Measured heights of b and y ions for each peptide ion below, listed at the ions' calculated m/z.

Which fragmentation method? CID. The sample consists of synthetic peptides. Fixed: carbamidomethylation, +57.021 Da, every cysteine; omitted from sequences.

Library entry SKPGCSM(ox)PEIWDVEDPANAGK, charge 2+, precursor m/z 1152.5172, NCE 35
389.214 [2%] [y4]
460.251 [2%] [y5]
557.304 [73%] [y6]
672.331 [7%] [y7]
764.307 [4%] [b7]
770.868 [1%] [y14(2+)]
801.374 [5%] [y8]
887.901 [5%] [y16(2+)]
900.442 [22%] [y9]
990.402 [4%] [b9]
996.427 [1%] [y18(2+)]
1015.469 [12%] [y10]
1044.954 [100%] [y19(2+)]
1050.954 [6%] [b19(2+)]
1079.464 [3%] [b20(2+)]
1103.486 [15%] [b10]
1109.001 [4%] [y20(2+)]
1201.548 [18%] [y11]
1289.565 [6%] [b11]
1314.632 [5%] [y12]
1404.592 [17%] [b12]
1503.661 [4%] [b13]
1540.728 [19%] [y14]
1632.703 [7%] [b14]
1687.763 [2%] [y15]
1747.730 [50%] [b15]
1774.795 [1%] [y16]
1915.820 [1%] [b17]

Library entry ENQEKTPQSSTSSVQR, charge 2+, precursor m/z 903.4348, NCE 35
402.246 [1%] [y3]
489.278 [1%] [y4]
501.194 [3%] [b4]
576.310 [3%] [y5]
629.289 [2%] [b5]
653.341 [4%] [y12(2+)]
677.358 [6%] [y6]
717.863 [3%] [y13(2+)]
730.337 [16%] [b6]
764.390 [4%] [y7]
781.892 [2%] [y14(2+)]
838.914 [11%] [y15(2+)]
851.422 [8%] [y8]
955.448 [1%] [b8]
979.480 [1%] [y9]
1076.533 [100%] [y10]
1177.581 [44%] [y11]
1305.676 [7%] [y12]
1434.718 [2%] [y13]
1631.751 [2%] [b15]

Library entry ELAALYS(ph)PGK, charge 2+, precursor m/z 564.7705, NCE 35
204.134 [1%] [y2]
243.134 [8%] [b2]
301.187 [18%] [y3]
314.171 [7%] [b3]
372.670 [2%] [y6(2+)]
385.208 [8%] [b4]
408.189 [6%] [y7(2+)]
443.707 [14%] [y8(2+)]
468.185 [58%] [y4]
498.292 [25%] [b5]
500.249 [3%] [y9(2+)]
631.249 [100%] [y5]
661.356 [13%] [b6]
744.333 [63%] [y6]
815.370 [17%] [y7]
828.354 [2%] [b7]
886.407 [24%] [y8]
982.428 [2%] [b9]

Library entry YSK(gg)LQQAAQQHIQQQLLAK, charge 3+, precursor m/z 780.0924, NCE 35
251.103 [1%] [b2]
331.234 [4%] [y3]
444.318 [3%] [y4]
467.243 [2%] [b7(2+)]
471.293 [3%] [y8(2+)]
493.241 [17%] [b3]
539.822 [12%] [y9(2+)]
566.791 [1%] [b9(2+)]
572.377 [8%] [y5]
603.851 [4%] [y10(2+)]
606.325 [21%] [b4]
630.820 [3%] [b10(2+)]
667.881 [9%] [y11(2+)]
699.350 [11%] [b11(2+)]
700.435 [13%] [y6]
703.399 [31%] [y12(2+)]
734.383 [14%] [b5]
738.918 [43%] [y13(2+)]
755.892 [10%] [b12(2+)]
802.947 [27%] [y14(2+)]
819.921 [4%] [b13(2+)]
828.494 [24%] [y7]
862.442 [10%] [b6]
866.976 [40%] [y15(2+)]
883.950 [2%] [b14(2+)]
923.518 [100%] [y16(2+)]
933.479 [8%] [b7]
941.578 [15%] [y8]
947.980 [6%] [b15(2+)]
1004.516 [24%] [b8]
1044.587 [25%] [y17(2+)]
1061.064 [10%] [b17(2+)]
1078.637 [13%] [y9]
1088.103 [6%] [y18(2+)]
1096.582 [15%] [b18(2+)]
1132.575 [4%] [b9]
1206.695 [3%] [y10]
1260.633 [2%] [b10]
1334.754 [2%] [y11]
1405.791 [1%] [y12]
1476.828 [1%] [y13]

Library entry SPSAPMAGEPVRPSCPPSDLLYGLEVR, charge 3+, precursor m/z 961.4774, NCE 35
343.161 [2%] [b4]
571.254 [1%] [b6]
573.336 [2%] [y5]
642.292 [2%] [b7]
679.869 [8%] [y12(2+)]
736.399 [3%] [y6]
762.850 [2%] [b15(2+)]
811.377 [2%] [b16(2+)]
828.356 [5%] [b9]
849.483 [2%] [y7]
851.927 [3%] [y15(2+)]
903.419 [2%] [b18(2+)]
925.408 [1%] [b10]
929.978 [6%] [y16(2+)]
1017.475 [1%] [b20(2+)]
1028.038 [27%] [y18(2+)]
1074.017 [2%] [b21(2+)]
1077.594 [2%] [y9]
1092.560 [4%] [y19(2+)]
1121.070 [30%] [y20(2+)]
1155.548 [3%] [b22(2+)]
1156.589 [14%] [y21(2+)]
1164.626 [1%] [y10]
1180.578 [2%] [b12]
1184.059 [3%] [b23(2+)]
1222.109 [6%] [y22(2+)]
1261.679 [3%] [y11]
1270.635 [100%] [y23(2+)]
1306.154 [7%] [y24(2+)]
1349.670 [8%] [y25(2+)]
1358.731 [3%] [y12]
1524.693 [1%] [b15]

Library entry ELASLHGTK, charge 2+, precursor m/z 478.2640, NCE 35
243.134 [17%] [b2]
305.182 [33%] [y3]
321.682 [17%] [y6(2+)]
357.201 [33%] [y7(2+)]
442.241 [50%] [y4]
555.325 [17%] [y5]
642.357 [50%] [y6]
713.394 [100%] [y7]
809.415 [17%] [b8]

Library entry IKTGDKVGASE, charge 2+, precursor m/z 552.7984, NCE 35
235.092 [4%] [y2]
242.186 [23%] [b2]
343.234 [5%] [b3]
363.151 [1%] [y4]
400.255 [1%] [b4]
435.756 [2%] [b9(2+)]
462.219 [3%] [y5]
479.272 [9%] [b10(2+)]
496.256 [15%] [y10(2+)]
515.282 [10%] [b5]
590.314 [8%] [y6]
643.377 [2%] [b6]
705.341 [3%] [y7]
742.446 [5%] [b7]
762.363 [25%] [y8]
799.467 [1%] [b8]
863.411 [100%] [y9]
870.504 [8%] [b9]
957.536 [1%] [b10]

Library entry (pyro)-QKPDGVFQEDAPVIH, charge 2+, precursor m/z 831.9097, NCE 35
240.134 [2%] [b2]
269.161 [15%] [y2]
337.187 [1%] [b3]
368.229 [3%] [y3]
442.219 [1%] [b8(2+)]
452.214 [31%] [b4]
465.282 [34%] [y4]
506.740 [1%] [b9(2+)]
509.235 [2%] [b5]
536.319 [63%] [y5]
564.254 [2%] [b10(2+)]
599.772 [4%] [b11(2+)]
606.306 [1%] [y11(2+)]
608.304 [27%] [b6]
648.299 [4%] [b12(2+)]
651.346 [18%] [y6]
697.833 [3%] [b13(2+)]
712.346 [78%] [y13(2+)]
754.375 [2%] [b14(2+)]
755.372 [19%] [b7]
776.394 [3%] [y14(2+)]
780.389 [25%] [y7]
883.431 [12%] [b8]
908.447 [15%] [y8]
1012.473 [11%] [b9]
1055.516 [76%] [y9]
1127.500 [100%] [b10]
1154.584 [4%] [y10]
1198.537 [39%] [b11]
1211.605 [49%] [y11]
1295.590 [2%] [b12]
1326.632 [2%] [y12]
1394.659 [34%] [b13]
1423.685 [7%] [y13]
1507.743 [66%] [b14]

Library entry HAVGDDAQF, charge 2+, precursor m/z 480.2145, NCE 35
166.086 [39%] [y1]
209.103 [2%] [b2]
294.145 [10%] [y2]
308.172 [3%] [b3]
333.646 [39%] [b7(2+)]
365.193 [3%] [b4]
397.675 [39%] [b8(2+)]
595.236 [13%] [y5]
666.284 [27%] [b7]
794.343 [100%] [b8]

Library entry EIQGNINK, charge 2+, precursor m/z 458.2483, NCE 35
147.113 [6%] [y1]
243.134 [10%] [b2]
244.645 [5%] [y4(2+)]
261.156 [23%] [y2]
337.185 [49%] [y6(2+)]
371.193 [11%] [b3]
374.240 [18%] [y3]
393.727 [1%] [y7(2+)]
488.283 [7%] [y4]
542.257 [2%] [b5]
545.304 [100%] [y5]
655.341 [2%] [b6]
673.363 [30%] [y6]
769.384 [2%] [b7]